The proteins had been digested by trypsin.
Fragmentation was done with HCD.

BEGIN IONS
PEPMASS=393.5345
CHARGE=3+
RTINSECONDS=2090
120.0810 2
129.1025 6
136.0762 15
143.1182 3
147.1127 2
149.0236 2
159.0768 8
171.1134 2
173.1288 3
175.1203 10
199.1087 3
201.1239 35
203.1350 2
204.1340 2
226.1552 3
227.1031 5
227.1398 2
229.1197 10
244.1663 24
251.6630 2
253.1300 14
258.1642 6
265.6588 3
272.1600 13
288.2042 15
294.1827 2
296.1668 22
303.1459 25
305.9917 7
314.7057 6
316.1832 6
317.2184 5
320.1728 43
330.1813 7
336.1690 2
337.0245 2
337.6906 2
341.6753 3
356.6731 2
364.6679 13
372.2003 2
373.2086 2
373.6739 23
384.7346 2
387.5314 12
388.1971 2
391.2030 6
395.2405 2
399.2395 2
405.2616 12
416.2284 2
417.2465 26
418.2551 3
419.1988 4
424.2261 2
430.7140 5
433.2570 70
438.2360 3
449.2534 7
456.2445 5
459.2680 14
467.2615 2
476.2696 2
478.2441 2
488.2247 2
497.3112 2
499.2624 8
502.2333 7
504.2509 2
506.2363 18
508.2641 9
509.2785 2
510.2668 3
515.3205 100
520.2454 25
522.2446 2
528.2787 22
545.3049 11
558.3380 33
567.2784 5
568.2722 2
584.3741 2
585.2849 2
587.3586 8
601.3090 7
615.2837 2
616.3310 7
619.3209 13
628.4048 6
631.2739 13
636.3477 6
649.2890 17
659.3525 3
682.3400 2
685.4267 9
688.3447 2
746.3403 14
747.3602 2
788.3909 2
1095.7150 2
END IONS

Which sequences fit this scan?
YRIPEEM(+15.99)PK
Confidence in the match: high

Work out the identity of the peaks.
- y_1+, 147.11
- y_2+, 244.17
- y_3+, 391.20
- y_4+, 520.25
- y_5+, 649.29
- y_6+, 746.34
- y_6++, 373.67
- y_8++, 508.26
- b_2+, 320.17
- b_3+, 433.26
- b_4++, 265.66
- b_5+, 659.35
- b_5++, 330.18
- b_6+, 788.39
- y_1-H2O+, 129.10
- y_2-H2O+, 226.16
- y_2-NH3+, 227.14
- y_4-CH4SO+, 456.24
- y_4-H2O+, 502.23
- y_5-H2O+, 631.27
- y_6-CH4SO+, 682.34
- y_6-CH4SO++, 341.68
- y_6-H2O++, 364.67
- y_8-CH4SO++, 476.27
- y_8-H2O++, 499.26
- b_2-NH3+, 303.15
- b_3-NH3+, 416.23
- a_3+, 405.26
- precursor-CH4SO+++, 372.20
- precursor-H2O+++, 387.53
- imm Y, 136.08

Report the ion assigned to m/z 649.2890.
That peak, m/z 649.2890, is y_5+: the last 5 residues (EEMPK), charge 1+.